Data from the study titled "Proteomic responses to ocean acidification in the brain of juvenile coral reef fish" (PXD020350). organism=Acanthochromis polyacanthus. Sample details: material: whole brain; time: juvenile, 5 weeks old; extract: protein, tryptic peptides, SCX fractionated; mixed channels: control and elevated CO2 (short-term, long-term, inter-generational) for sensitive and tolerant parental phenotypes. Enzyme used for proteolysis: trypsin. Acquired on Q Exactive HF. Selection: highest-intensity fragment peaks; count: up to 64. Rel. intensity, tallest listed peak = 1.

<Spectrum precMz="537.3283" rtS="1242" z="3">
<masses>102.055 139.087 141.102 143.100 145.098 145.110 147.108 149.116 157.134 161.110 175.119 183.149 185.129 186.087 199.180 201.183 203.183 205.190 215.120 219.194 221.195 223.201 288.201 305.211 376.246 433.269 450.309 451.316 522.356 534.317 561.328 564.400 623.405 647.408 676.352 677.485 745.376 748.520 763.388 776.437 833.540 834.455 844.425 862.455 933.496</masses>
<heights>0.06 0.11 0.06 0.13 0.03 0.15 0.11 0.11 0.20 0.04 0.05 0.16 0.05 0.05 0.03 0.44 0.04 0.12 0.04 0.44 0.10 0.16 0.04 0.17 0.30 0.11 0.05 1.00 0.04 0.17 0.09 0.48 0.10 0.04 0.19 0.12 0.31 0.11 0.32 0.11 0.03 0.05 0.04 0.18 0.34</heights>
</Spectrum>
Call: [iTRAQ8plex]-AGQDSVAILK[iTRAQ8plex] (99%)
PTMs: an iTRAQ 8-plex tag on the N-terminus and an iTRAQ 8-plex tag on K10
Precursor mass error: -1.8 ppm
Intensity explained: 58%
Bonds covered: 9 of 9
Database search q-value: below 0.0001
Protein match: Sodium/potassium-transporting ATPase subunit alpha (A0A3Q1G984)
Species: Acanthochromis polyacanthus
Order taken from the database: none
Peaks accounted for: 157.134 [int. AI-CO]; 185.129 [int. AI]; 186.087 [int. GQ]; 305.211 [whole tag]; 376.246 [b1]; 433.269 [b2]; 451.316 [y1]; 561.328 [b3]; 564.400 [y2]; 676.352 [b4]; 677.485 [y3]; 745.376 [b5-H2O]; 748.520 [y4]; 763.388 [b5]; 834.455 [a6]; 862.455 [b6]; 933.496 [b7]